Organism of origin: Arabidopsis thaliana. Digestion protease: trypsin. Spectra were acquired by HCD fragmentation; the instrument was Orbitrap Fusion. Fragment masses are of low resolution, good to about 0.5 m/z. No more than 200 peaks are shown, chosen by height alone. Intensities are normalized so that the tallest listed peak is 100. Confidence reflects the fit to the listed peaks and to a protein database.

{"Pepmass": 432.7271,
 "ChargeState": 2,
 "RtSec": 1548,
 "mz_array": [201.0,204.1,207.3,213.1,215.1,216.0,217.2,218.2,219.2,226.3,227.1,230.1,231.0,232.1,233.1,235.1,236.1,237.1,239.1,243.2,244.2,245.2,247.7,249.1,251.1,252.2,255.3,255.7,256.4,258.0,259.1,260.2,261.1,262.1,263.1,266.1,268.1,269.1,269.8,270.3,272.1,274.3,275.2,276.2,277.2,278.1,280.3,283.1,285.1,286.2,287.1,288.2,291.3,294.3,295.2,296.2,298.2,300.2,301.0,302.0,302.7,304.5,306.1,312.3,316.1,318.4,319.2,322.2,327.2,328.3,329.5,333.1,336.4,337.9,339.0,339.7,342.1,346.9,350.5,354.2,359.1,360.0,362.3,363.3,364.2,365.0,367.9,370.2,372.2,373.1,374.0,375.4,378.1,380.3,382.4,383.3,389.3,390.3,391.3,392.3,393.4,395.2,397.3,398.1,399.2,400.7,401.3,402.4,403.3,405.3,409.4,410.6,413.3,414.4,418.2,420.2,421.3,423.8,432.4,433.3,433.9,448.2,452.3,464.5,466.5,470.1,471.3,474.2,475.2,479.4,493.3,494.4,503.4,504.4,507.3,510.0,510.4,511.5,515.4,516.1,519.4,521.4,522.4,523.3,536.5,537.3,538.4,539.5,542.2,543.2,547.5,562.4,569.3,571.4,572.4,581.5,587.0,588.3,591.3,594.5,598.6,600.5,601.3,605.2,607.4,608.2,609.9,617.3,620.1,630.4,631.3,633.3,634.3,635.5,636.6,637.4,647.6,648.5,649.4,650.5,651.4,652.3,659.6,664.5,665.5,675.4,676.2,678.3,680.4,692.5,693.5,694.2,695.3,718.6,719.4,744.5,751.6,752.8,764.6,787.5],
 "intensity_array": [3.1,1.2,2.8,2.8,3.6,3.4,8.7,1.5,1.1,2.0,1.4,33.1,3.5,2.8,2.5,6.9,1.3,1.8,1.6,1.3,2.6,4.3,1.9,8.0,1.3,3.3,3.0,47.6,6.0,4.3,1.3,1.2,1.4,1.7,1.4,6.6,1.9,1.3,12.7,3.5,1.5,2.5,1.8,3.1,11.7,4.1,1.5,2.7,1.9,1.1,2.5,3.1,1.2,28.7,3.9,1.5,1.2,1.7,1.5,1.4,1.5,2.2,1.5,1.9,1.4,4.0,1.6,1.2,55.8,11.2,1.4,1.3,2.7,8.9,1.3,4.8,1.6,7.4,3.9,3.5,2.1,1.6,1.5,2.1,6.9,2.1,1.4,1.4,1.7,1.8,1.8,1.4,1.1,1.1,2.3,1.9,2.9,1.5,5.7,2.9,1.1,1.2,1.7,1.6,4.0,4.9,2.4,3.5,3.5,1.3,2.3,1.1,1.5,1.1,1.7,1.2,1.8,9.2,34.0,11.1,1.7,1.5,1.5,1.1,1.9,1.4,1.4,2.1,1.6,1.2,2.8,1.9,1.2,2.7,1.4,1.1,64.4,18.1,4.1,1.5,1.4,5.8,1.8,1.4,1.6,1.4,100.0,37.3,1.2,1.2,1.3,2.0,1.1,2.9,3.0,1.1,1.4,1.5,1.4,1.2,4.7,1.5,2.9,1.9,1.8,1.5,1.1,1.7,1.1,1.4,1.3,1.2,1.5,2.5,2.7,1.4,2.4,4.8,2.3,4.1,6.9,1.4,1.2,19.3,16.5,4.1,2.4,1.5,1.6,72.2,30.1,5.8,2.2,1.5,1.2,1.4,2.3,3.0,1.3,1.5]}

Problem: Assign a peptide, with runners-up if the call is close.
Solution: RHPFPGPG
Match probability: 98%

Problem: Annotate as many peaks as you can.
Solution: 538.4 (b4), 692.5 (b6), 327.2 (y4), 539.5 (b4 isotope), 230.1 (y3), 693.5 (b6 isotope), 294.3 (b2), 664.5 (a6), 269.8 (b4(2+)), 277.2 (b2-NH3), 423.8 (parent-H2O(2+)), 521.4 (b4-NH3), 391.3 (b3), 675.4 (b6-NH3), 276.2 (b2-H2O), 571.4 (y6), 635.5 (b5), 522.4 (b4-NH3 isotope)

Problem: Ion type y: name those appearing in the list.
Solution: y3, y4 and y6.